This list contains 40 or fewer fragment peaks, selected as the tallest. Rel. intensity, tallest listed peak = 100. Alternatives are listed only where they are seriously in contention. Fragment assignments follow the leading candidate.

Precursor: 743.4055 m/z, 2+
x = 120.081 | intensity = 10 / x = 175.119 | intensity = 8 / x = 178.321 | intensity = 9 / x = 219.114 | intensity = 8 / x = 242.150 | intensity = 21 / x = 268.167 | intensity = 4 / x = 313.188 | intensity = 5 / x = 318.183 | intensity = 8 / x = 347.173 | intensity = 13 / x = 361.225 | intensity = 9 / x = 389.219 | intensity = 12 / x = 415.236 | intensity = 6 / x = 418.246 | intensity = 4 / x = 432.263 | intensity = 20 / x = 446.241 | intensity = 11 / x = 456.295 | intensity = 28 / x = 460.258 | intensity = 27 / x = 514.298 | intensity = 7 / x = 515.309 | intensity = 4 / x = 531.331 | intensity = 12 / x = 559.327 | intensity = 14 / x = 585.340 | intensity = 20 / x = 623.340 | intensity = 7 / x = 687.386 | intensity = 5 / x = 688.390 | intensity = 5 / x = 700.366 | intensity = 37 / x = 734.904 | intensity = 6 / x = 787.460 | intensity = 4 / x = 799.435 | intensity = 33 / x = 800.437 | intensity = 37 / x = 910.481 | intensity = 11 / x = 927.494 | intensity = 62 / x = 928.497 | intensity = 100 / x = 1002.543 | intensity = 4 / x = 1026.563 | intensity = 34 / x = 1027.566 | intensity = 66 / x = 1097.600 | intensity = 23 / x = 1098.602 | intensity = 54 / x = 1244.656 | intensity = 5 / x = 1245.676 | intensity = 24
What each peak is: y1 +R 175.119; y4 +PAI 456.295; y5 +E 585.340; y6 +D 700.366; y7 +V 799.435; y8 +Q 927.494; y9 +V 1026.563; y10 +A 1097.600; b3 +AGI 242.150; b4 +F 389.219; b5 +A 460.258; b6 +V 559.327; b7 +Q 687.386; a4 361.225; a5 432.263; a6 531.331; parent-NH3++ 734.904; FA internal 219.114; GIF internal 318.183; FAVQ internal 446.241; imm F 120.081
Proposed peptide: AGIFAVQVDEPAIR (high)
Theoretical neutral mass: 1484.7987 Da | Error: -1.5 ppm | Backbone bonds with an ion: 9 of 13 | Measured neutral mass: 1484.796 Da | Order taken from the database: A1-I3, P11-I13

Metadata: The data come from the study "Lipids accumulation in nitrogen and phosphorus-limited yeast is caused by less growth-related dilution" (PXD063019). Species in the dataset: Yarrowia lipolytica and Rhodotorula toruloides. Recorded for this sample: strain: IFO0880; material: cells; method: label-free data-dependent acquisition, Orbitrap Fusion Lumos. The protein sample was treated with trypsin for digestion. The fragmentation method was HCD.